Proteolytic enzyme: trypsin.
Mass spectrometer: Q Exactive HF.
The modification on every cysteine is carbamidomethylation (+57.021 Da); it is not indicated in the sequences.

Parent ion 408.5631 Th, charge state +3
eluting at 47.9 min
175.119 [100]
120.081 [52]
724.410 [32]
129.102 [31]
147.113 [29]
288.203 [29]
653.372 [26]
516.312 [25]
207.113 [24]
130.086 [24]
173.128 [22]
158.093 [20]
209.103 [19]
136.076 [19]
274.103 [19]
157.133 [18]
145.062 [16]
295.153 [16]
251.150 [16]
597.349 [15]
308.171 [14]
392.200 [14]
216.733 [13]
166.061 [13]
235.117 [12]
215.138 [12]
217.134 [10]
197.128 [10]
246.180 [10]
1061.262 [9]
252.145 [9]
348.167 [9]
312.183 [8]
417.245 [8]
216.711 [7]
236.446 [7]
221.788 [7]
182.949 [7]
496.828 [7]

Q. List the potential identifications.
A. LSGEIAHVELR
Probability: 99%

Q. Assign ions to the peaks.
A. y(1)-NH3 158.09, a(2) 173.13, y(1) 175.12, int(SGE) 274.10, y(2) 288.20, int(AHV) 308.17, y(3) 417.25, y(4) 516.31, y(5) 653.37, y(6) 724.41

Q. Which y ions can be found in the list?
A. y1, y2, y3, y4, y5 and y6.

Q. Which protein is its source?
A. GTPase HflX (hflX, B4F267, Proteus mirabilis), residues 361 to 371.

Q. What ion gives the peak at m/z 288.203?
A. The ion observed at m/z 288.203 is y(2). It represents the last 2 residues (LR), charge 1+.